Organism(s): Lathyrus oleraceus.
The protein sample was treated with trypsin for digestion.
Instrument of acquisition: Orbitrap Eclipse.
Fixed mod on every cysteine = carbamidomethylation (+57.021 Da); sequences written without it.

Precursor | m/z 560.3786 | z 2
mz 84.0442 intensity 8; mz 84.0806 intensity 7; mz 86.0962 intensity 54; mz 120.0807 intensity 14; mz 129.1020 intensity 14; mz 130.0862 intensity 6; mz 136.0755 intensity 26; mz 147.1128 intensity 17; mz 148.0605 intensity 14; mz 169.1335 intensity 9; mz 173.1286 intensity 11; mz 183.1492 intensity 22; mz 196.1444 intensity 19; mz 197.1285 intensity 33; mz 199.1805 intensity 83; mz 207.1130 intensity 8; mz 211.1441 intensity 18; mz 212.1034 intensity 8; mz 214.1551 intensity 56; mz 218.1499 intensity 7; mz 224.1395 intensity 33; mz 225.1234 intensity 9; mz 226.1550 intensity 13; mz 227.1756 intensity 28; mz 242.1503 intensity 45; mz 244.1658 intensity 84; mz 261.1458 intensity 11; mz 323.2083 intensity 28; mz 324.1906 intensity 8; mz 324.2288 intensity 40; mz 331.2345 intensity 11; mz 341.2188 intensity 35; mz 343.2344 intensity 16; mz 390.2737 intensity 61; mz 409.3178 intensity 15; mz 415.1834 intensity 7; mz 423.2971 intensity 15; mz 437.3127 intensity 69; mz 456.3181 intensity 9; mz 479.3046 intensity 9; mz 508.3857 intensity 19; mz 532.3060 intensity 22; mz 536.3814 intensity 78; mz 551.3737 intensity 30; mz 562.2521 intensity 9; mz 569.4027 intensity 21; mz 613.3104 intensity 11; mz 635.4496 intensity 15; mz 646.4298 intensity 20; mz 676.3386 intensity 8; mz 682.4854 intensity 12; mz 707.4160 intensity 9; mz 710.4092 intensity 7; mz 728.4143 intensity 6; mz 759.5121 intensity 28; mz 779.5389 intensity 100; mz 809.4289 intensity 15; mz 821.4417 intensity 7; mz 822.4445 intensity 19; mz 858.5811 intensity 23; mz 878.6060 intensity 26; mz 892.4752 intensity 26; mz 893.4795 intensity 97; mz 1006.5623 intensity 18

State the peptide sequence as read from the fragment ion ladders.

The precursor at m/z 560.3786 with charge 2+ has a neutral mass of 1118.743 Da.

In the y series, reading runs from the C-terminus and begins at water plus a proton (19.018):
y1 147.1128: +128.0950 = K
y2 244.1658: +97.0530 = P
y3 343.2344: +99.0686 = V
y4 456.3181: +113.0837 = L/I
y5 569.4027: +113.0846 = L/I
y6 682.4854: +113.0827 = L/I
y7 779.5389: +97.0535 = P
y8 878.6060: +99.0671 = V
Taking the last y ion from MH+ leaves 241.14 = maybe L/I + Q; order not shown

With a proton (1.007) as the starting point, the b ladder from the N-terminus reads:
b2 242.1503: +241.1430 = maybe L/I + Q; order not shown
b3 341.2188: +99.0685 = V

What the steps support is {241.1430}VPLLLVPK; they leave the rest open. Leu and Ile weigh the same, so both are written L.

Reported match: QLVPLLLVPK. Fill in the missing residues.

241.1430 = QL (calculated 241.143)
Peptide mass: 1118.743 Da (calculated).

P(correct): 0.99
Peak assignments:
imm(Q-NH3): 84.04
imm(K-NH3): 84.08
imm(L/I): 86.10
y1-H2O: 129.10
y1-NH3: 130.09
y1: 147.11
int VP-CO: 169.13
int PL-CO: 183.15
int VP: 197.13
int LL-CO: 199.18
int PL: 211.14
a2: 214.16
b2-H2O: 224.14
b2-NH3: 225.12
y2-H2O: 226.16
int LL: 227.18
b2: 242.15
y2: 244.17
b3-H2O: 323.21
b3-NH3: 324.19
int PLL: 324.23
b3: 341.22
y3: 343.23
y7++: 390.27
int LVPL: 423.30
int PLLL: 437.31
y4: 456.32
int PLLLV: 536.38
precursor-H2O++: 551.37
y5: 569.40
b6-H2O: 646.43
y6: 682.49
b7-H2O: 759.51
y7: 779.54
b8-H2O: 858.58
y8: 878.61